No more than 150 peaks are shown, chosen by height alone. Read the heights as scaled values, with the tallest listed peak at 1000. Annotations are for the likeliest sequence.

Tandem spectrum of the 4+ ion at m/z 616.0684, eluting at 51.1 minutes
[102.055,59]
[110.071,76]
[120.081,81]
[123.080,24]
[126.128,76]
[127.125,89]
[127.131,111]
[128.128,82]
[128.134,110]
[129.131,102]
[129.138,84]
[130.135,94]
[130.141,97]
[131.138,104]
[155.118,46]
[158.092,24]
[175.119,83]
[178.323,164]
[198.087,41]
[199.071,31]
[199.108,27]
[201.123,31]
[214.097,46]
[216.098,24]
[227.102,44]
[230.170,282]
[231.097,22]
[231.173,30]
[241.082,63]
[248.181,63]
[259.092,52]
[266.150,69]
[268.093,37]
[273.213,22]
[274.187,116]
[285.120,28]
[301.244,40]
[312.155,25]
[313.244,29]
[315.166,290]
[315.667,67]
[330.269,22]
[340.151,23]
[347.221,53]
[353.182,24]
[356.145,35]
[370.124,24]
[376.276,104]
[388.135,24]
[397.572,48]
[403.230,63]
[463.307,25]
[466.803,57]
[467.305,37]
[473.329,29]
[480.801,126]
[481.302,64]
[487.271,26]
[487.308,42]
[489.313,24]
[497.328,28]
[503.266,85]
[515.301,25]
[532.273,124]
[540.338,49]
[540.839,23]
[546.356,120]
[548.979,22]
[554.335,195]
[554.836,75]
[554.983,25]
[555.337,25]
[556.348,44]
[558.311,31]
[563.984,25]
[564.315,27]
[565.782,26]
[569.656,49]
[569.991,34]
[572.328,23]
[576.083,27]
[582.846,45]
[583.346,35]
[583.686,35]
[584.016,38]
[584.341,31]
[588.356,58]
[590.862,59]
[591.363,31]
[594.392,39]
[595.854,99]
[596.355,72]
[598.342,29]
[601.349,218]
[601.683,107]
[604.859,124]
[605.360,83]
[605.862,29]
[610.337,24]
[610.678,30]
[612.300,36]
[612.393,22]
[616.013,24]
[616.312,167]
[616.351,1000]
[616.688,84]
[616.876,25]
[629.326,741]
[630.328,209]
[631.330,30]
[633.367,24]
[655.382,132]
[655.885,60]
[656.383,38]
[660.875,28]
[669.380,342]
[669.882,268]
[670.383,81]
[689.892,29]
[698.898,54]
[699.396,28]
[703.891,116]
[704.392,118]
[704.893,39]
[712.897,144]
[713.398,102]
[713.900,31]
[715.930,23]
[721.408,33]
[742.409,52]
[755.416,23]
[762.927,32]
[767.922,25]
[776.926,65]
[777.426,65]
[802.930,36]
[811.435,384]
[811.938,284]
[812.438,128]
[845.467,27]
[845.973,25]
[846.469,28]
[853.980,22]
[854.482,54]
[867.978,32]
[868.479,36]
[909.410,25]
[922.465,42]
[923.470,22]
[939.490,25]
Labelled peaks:
175.119: y1+ +R
274.187: y2+ +V
403.230: y3+ +E
532.273: y4+ +E
629.326: y5+ +P
315.166: y5++
742.409: y6+ +L
909.410: y7+ +S[+79.9663]
347.221: b4++
480.801: b7++ +PAV
554.335: b8++ +F
604.859: b9++ +T
669.380: b10++ +E
712.897: b11++ +S
776.926: b12++ +Q
158.092: y1-NH3+
612.300: y5-NH3+
811.435: y7-H3PO4+
939.490: y8-H3PO4+
595.854: b9-H2O++
703.891: b11-H2O++
767.922: b12-H2O++
867.978: b14-H3PO4++
198.087: int SQ-H2O
199.108: int PE-CO
216.098: int SQ
227.102: int PE
231.097: int TE
241.082: int EE-H2O
259.092: int EE
356.145: int PEE
102.055: Imm-E
110.071: Imm-H
120.081: Imm-F
230.170: tag ion
126.128: reporter ion
127.125: reporter ion
127.131: reporter ion
128.128: reporter ion
128.134: reporter ion
129.131: reporter ion
129.138: reporter ion
130.135: reporter ion
130.141: reporter ion
131.138: reporter ion
231.173: tag ion iso1
315.667: y5++ iso1
481.302: b7++ iso1
554.836: b8++ iso1
555.337: b8++ iso2
596.355: b9-H2O++ iso1
605.360: b9++ iso1
605.862: b9++ iso2
630.328: y5+ iso1
631.330: y5+ iso2
669.882: b10++ iso1
670.383: b10++ iso2
704.392: b11-H2O++ iso1
704.893: b11-H2O++ iso2
713.398: b11++ iso1
713.900: b11++ iso2
777.426: b12++ iso1
812.438: y7-H3PO4+ iso1
868.479: b14-H3PO4++ iso1
Plausible peptides:
1. [+229.1629]-GHLRPAVFTESQS[+79.9663]LPEEVR | 0.95
Chemical formula: C102[13C]4H171N29[15N]O35P
Precursor mass error: +3.2 ppm
Bonds covered: 13 of 18
Protein match: Microtubule-associated protein (Map4, A0A0G2JFH2)
Location: 890-908
Protein's organism: Mus musculus
Residues whose order the peaks leave open: G1-R4, P5-V7

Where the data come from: The sample was obtained from Mus musculus. Sample conditions: strain: C57BL/6J; material: quadriceps muscle; extract: TiO2 phosphopeptide enrichment (acetyl-lysine flow-through); sex: male; mixed groups: young, aged, aged + Corylin, pooled reference. The proteins were cleaved with trypsin. Instrument = Orbitrap Fusion Lumos.